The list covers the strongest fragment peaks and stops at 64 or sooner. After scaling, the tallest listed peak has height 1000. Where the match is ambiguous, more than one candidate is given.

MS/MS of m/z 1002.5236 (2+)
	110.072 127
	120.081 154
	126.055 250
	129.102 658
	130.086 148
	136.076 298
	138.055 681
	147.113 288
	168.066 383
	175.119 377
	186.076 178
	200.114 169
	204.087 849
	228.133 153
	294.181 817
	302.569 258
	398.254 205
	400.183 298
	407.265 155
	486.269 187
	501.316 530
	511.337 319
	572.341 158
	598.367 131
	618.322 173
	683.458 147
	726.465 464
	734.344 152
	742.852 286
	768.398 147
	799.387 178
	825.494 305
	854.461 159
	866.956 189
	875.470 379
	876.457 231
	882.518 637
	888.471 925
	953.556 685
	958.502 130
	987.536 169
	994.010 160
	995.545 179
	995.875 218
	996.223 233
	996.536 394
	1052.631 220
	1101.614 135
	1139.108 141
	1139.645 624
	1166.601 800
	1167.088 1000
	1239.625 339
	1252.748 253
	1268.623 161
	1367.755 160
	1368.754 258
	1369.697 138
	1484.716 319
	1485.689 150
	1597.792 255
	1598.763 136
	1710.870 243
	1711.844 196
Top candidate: LDTRPGQLDSNTGELIFK
ID confidence: good
Calculated mass: 2003.0324 Da | Precursor mass error: +0.1 ppm | Measured neutral mass: 2003.033 Da | Order not fixed by the main ion series: L1-D2, T3-R4, P5-Q7, L8-E14
Peak annotations: {"120.08": "imm(F)", "129.10": "y1-H2O+", "130.09": "y1-NH3+", "147.11": "y1+", "294.18": "y2+", "407.27": "y3+", "486.27": "b4+", "734.34": "b14-NH3++", "742.85": "b14++", "768.40": "b7+", "799.39": "b15++", "888.47": "y16++", "994.01": "p-NH3++", "1484.72": "b14+", "1597.79": "b15+", "1710.87": "b16+"}

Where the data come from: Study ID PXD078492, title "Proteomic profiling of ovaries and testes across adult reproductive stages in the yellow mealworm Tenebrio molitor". The material is from Tenebrio molitor. Sample conditions: material: ovary; time: 1 days post-eclosion. Protein digestion was performed with trypsin. The mass spectrometer used was Q Exactive HF, with HCD as the fragmentation method.